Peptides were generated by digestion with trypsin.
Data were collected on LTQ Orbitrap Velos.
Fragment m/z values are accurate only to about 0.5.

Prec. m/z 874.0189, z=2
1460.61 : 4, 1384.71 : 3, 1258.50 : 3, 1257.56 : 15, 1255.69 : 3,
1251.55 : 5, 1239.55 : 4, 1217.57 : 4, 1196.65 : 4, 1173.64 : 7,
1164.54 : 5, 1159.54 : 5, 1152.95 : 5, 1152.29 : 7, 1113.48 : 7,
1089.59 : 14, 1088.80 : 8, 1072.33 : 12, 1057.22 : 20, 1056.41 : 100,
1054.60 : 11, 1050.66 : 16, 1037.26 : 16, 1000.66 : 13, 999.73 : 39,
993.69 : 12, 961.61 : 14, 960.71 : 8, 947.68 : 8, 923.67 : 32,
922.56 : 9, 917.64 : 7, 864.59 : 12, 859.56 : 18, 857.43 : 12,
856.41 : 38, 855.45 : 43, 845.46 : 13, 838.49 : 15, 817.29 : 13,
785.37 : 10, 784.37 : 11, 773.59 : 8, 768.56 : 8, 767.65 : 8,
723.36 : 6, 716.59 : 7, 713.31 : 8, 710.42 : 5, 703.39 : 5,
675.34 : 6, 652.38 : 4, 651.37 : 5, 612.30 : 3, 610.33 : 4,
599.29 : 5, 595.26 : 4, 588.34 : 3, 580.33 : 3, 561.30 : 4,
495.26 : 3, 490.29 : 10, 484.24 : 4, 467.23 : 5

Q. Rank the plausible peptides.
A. LVLGLSFSAALNAPIEK[+4.0251]
How sure: 0.99

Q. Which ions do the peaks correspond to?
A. 490.29 y4; 561.30 y5; 675.34 y6; 817.29 b8; 859.56 y8; 1054.60 b11-H2O; 1072.33 b11; 1164.54 y11; 1239.55 b13-H2O; 1251.55 y12; 1257.56 b13; 1258.50 b13 13C

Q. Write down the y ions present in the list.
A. y4, y5, y6, y8, y11 and y12.

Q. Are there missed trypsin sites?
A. Missed sites: 0.

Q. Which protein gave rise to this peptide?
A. Methylcrotonoyl-CoA carboxylase beta chain, mitochondrial (MCCC2, Q9HCC0), residues 539 to 555.